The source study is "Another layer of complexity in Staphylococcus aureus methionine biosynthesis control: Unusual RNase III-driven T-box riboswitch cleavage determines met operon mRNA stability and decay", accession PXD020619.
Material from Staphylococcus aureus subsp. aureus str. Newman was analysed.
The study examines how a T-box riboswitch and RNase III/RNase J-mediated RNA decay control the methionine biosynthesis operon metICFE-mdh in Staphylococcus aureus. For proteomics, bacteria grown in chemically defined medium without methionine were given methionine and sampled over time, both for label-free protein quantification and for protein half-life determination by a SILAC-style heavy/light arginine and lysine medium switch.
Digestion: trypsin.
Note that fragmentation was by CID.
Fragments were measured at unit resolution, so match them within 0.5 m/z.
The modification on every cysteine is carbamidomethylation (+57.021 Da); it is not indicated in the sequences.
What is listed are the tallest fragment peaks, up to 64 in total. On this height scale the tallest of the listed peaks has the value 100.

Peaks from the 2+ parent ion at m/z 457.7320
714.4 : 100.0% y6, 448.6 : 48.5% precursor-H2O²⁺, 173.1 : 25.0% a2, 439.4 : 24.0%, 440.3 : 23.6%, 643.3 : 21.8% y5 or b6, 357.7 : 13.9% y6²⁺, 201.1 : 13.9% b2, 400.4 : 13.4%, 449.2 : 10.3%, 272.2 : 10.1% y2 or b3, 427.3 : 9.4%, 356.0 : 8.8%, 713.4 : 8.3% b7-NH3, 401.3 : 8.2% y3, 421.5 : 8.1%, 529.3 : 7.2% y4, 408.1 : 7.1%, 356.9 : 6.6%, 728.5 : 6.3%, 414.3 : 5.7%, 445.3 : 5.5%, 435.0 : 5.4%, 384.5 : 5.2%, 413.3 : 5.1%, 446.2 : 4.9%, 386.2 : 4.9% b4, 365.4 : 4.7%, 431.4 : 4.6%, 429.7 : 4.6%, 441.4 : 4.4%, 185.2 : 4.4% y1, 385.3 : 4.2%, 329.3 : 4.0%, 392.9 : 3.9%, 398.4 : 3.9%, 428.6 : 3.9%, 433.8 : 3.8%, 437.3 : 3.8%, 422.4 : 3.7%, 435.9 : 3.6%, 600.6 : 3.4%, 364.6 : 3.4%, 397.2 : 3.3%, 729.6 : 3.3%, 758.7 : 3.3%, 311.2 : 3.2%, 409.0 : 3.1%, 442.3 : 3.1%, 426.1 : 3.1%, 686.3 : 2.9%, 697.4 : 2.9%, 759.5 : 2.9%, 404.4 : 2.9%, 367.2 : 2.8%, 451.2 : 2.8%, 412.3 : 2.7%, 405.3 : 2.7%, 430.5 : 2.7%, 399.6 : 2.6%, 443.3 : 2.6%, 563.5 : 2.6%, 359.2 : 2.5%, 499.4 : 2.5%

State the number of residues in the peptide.
Peptide length = 8 residues.

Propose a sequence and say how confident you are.
SIANQESR[+10.0083]
Assignment confidence: 99%
Not ruled out: none

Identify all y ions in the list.
y1, y3, y4 and y6.

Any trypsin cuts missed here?
Count: 0.